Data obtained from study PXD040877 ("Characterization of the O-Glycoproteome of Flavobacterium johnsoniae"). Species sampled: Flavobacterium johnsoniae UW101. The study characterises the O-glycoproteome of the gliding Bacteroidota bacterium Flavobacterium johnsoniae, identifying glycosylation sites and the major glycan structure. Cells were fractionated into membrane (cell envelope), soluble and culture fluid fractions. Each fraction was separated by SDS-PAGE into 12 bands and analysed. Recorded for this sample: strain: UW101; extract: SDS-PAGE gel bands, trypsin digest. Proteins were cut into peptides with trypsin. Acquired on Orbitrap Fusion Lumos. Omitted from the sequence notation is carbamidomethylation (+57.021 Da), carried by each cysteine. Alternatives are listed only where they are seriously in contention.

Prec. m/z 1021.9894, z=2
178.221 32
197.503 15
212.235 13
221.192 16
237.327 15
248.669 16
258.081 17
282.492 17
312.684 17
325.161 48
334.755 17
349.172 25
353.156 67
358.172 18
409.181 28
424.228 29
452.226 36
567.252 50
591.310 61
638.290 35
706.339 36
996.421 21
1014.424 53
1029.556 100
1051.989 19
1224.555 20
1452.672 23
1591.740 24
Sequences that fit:
* ASGHVDAFNDPLIDNKDSK 99%
PTMs: none | Calculated monoisotopic mass: 2041.9705 Da | Mass error: -3.1 ppm | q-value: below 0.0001 | Organism: Flavobacterium johnsoniae | Observed mass: 2041.964 Da | Residues whose order the peaks leave open: A1-H4, F8-D10, P11-L12, N15-K16, D17-K19
Ion assignments: 325.161 (a4), 349.172 (y3), 353.156 (b4), 358.172 (int. DNK), 409.181 (int. GHVD), 424.228 (a5), 452.226 (b5), 567.252 (b6), 591.310 (y5), 638.290 (b7), 706.339 (y6), 996.421 (b10-H2O), 1014.424 (b10), 1029.556 (y9), 1224.555 (b12), 1452.672 (b14), 1591.740 (y14)